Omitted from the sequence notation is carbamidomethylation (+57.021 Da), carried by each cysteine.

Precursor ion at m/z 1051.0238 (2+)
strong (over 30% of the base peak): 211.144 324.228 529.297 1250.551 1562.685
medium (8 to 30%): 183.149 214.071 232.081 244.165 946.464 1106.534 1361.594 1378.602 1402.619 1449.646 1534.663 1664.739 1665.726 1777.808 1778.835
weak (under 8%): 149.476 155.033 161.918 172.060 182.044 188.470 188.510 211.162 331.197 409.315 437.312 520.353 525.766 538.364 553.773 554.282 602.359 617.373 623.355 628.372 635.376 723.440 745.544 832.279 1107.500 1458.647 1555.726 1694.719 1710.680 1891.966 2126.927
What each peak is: a2+ (183.149) | b2+ (211.144) | y2+ (244.165) | b3+ (324.228) | y3+ (331.197) | a4+ (409.315) | b4+ (437.312) | b5-H2O+ (520.353) | y5+ (529.297) | b5+ (538.364) | y6+ (628.372) | b6-NH3+ (635.376) | b7+ (723.440) | y9+ (946.464) | y12+ (1250.551) | y13-NH3+ (1361.594) | y13+ (1378.602) | y14+ (1449.646) | b15-NH3+ (1555.726) | y16+ (1664.739) | y17+ (1777.808)
ID: PLIITNAQGSCGCTVPTSPK, 0.99
Mods: only the fixed ones | Precursor error: -0.6 ppm | Intensity explained: 62% | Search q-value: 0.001 | Source protein: DUF1573 domain-containing protein (SAMN05444388_101189, A0A1M5FZN7) | Residues the ladder does not order: P1-L2, G9-C11, G12-T14, P16-T17, P19-K20

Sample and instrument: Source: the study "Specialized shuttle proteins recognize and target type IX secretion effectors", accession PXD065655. Sample organism: Flavobacterium johnsoniae. The sample: strain: CJ1827 (streptomycin-resistant derivative of ATCC 17061); material: cell lysate; medium: Casitone Yeast Extract (CYE); extract: anti-GFP co-immunoprecipitation after DSSO cross-linking. Digestion of the proteins employed trypsin. Acquisition was done on Q Exactive Plus. The software merged each recognised isotope cluster into one peak at charge 1.